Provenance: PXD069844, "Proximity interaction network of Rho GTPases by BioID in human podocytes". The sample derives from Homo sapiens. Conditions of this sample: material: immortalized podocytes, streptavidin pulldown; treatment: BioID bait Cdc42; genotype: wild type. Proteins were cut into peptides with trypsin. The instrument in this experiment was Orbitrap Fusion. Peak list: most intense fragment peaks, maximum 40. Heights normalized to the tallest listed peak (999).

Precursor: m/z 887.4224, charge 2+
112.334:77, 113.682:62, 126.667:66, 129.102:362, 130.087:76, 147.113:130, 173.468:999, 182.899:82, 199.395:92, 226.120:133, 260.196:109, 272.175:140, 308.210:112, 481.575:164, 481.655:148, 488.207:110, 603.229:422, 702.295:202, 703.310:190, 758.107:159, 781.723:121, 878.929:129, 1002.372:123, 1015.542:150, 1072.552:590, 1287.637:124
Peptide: (fo)-SEDKDVGGPTEEELLK
ID confidence: 35%
Also possible: none
Fragment matches: {"y1-H2O": 129.102, "y1-NH3": 130.087, "y1": 147.113, "y2": 260.196, "b4": 488.207, "b5": 603.229, "b6": 702.295, "y9": 1015.542, "y10": 1072.552}